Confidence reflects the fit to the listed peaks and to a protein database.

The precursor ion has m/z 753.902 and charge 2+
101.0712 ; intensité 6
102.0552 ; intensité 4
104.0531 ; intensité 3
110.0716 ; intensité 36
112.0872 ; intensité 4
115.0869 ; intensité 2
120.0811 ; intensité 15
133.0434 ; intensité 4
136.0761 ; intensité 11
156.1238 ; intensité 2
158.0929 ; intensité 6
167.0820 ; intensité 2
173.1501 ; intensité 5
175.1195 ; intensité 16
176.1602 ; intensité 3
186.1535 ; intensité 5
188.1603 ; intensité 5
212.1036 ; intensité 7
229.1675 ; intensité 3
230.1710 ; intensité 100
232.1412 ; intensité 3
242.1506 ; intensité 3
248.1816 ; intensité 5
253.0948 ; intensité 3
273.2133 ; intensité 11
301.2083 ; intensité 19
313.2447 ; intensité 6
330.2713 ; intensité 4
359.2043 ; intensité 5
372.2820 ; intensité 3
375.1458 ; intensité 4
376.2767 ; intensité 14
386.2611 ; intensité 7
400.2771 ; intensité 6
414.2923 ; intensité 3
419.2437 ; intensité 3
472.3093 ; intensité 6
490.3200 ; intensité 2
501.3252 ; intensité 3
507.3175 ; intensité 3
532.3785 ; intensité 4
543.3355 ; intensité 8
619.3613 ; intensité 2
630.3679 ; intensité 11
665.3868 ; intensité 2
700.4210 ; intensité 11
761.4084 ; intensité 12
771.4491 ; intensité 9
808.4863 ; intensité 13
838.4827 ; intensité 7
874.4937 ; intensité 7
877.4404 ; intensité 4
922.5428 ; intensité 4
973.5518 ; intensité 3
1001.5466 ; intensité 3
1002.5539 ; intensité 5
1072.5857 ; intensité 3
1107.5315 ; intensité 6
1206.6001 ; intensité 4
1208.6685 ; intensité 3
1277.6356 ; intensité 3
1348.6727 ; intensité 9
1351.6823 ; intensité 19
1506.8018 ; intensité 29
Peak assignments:
- 230.1710: intact tag
- 1506.8018: precursor
- 301.2083: b1
- 175.1195: y1
- 761.4084: b5
- 630.3679: b4
- 273.2133: a1
- 874.4937: b6
- 400.2771: b2
- 101.0712: Q immonium
- 158.0929: y1-17
- 1107.5315: y9
- 1002.5539: b7
- 375.1458: y3-17
- 877.4404: y7
- 133.0434: C(cam) immonium
- 1206.6001: y10
- 102.0552: E immonium
- 112.0872: R-17 immonium
- 372.2820: a2
- 104.0531: M immonium
- 501.3252: b3
- 232.1412: y2
Call: [+229.1629]-AVTEMLQLC[+57.0215]GR [very strong]
Modifications: a TMT 6/10/11-plex tag on the N-terminus and carbamidomethylation on C9; Formula: C60[13C]4H112N17[15N]O19S2; Monoisotopic mass: 1505.7897 Da; Share of listed intensity explained: 50%; Cleavages seen: 9 of 10; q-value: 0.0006; Source protein: Kinetochore-associated protein NSL1 homolog (NSL1, Q96IY1); Residues: 45-55; Protein's organism: Homo sapiens; Precursor neutral mass: 1505.789 Da; Order not fixed by the main ion series: L8-C9

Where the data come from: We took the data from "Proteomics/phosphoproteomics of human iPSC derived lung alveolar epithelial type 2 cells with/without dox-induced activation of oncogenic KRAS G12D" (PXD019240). Material from Homo sapiens was analysed. Sample conditions: strain: iPSC line with NKX2-1 GFP and SFTPC tdTomato reporters; material: iPSC-derived alveolar epithelial type 2 cells; genotype: doxycycline-inducible KRAS G12D in AAVS1; extract: whole proteome; tmt mix: doxycycline vs vehicle. Cleavage enzyme: trypsin. Instrument used: Q Exactive HF-X. Fragment m/z values are singly charged equivalents where a charge could be assigned, and as recorded otherwise.